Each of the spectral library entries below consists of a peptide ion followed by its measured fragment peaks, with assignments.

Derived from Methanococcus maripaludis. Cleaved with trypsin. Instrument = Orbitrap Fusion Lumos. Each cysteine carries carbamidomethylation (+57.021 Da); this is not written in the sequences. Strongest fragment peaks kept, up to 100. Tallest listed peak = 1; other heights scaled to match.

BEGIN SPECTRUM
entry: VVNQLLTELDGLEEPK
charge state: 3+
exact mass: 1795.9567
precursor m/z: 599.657
 m/z (Th)     Abund       Ion
-----------------------------
  102.054     0.076 E immonium
  129.102     0.050   y1-H2O+
  132.076     0.035
  143.117     0.042 int. GL-CO
  147.112     0.055       y1+
  171.112     0.027   int. GL
  171.149     0.316       a2+
  185.092     0.026
  197.128     0.094 int. LT-H2O
  199.144     0.148       b2+
  201.123     0.042 int. LD-CO
  203.102     0.104 int. TE-CO
  213.086     0.061 int. TE-H2O
  214.118     0.025   int. VN
  215.139     0.058   int. LT
  225.123     0.032 int. EL-H2O
  226.082     0.069
  226.155     0.092   y2-H2O+
  229.118     0.080   int. LD
  231.097     0.204   int. TE
  240.134     0.031
  242.150     0.028   int. QL
  243.108     0.324   int. NQ
  243.133     0.029   int. EL
  244.165     0.790       y2+
  259.092     0.046   int. EE
  286.139     0.082  int. LDG
  300.156     0.027  int. GLE
  313.187     0.061       b3+
  326.171     0.035 int. LTE-H2O
  330.213     0.067
  339.167     0.043
  340.150     0.040
  342.177     0.111  int. VNQ
  344.181     0.043  int. LTE
  353.218     0.027
  355.197     0.234   y3-H2O+
  356.194     0.245  int. NQL
  373.208     0.105       y3+
  375.729     0.078
  384.734     0.025
  397.172     0.047
  410.240     0.029
  415.182     0.055 int. ELDG
  438.235     0.042
  440.251     0.050
  441.246     0.221       b4+
  450.737     0.028      y8++
  452.250     0.025
  455.261     0.130 int. VNQL
  459.209     0.070 int. TELD
  466.230     0.029
  469.277     0.083 int. NQLL
  484.241     0.086   y4-H2O+
  502.251     0.306       y4+
  509.308     0.052
  516.231     0.030
  520.279     0.039
  526.335     0.068       a5+
  537.303     0.086   b5-NH3+
  544.225     0.043
  551.318     0.054
  552.315     0.048
  554.329     0.344       b5+
  565.784     0.024     y10++
  568.345     0.085
  570.324     0.032
  615.334     0.106       y5+
  622.392     0.027
  634.358     0.024
  637.364     0.035
  650.387     0.068   b6-NH3+
  653.338     0.024
  657.310     0.031
  667.413     0.154       b6+
  669.396     0.026
  672.356     0.709       y6+
  681.355     0.046
  733.423     0.036
  750.449     0.114   b7-H2O+
  766.410     0.051
  768.458     0.051       b7+
  769.372     0.082   y7-H2O+
  780.425     0.035
  781.417     0.032
  787.382     1.000       y7+
  798.431     0.032
  862.468     0.031
  879.492     0.113   b8-H2O+
  882.456     0.063   y8-H2O+
  897.503     0.116       b8+
  900.466     0.448       y8+
 1011.501     0.059   y9-H2O+
 1029.508     0.177       y9+
 1112.544     0.049  y10-H2O+
 1130.555     0.224      y10+
 1182.630     0.028      b11+
 1225.629     0.042  y11-H2O+
 1243.640     0.051      y11+
 1356.721     0.027      y12+
END SPECTRUM
Match probability: 0.99